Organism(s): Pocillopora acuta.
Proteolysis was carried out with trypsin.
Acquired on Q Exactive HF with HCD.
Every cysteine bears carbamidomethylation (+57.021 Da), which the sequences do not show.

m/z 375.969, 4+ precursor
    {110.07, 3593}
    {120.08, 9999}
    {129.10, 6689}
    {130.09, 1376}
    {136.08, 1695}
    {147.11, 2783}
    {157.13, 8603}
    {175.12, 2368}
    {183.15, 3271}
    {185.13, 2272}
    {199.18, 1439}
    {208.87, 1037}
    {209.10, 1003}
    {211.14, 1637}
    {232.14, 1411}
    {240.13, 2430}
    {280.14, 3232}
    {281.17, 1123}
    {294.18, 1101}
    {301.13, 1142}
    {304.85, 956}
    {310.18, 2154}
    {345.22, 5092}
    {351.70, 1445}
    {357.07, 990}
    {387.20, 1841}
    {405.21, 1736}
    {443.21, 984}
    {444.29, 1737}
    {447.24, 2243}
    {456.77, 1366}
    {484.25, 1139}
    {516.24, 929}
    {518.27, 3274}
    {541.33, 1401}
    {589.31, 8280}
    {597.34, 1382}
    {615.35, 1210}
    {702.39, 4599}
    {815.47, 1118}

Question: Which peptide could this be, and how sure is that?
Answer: ALEKFPLLAAHYK [99%]

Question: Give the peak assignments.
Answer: 120.08 -> immonium F, 157.13 -> a2+, 589.31 -> y5+, 129.10 -> y1-H2O+, 702.39 -> y6+, 110.07 -> immonium H, 518.27 -> y4+, 183.15 -> int PL-CO, 280.14 -> int AAH, 147.11 -> y1+, 185.13 -> b2+, 447.24 -> y3+, 310.18 -> y2+, 387.20 -> int EKF-H2O, 405.21 -> int EKF, 136.08 -> immonium Y, 211.14 -> int PL, 351.70 -> y6++, 130.09 -> y1-NH3+, 456.77 -> y8++, 301.13 -> int HY, 815.47 -> y7+, 209.10 -> int AH, 304.85 -> y8+++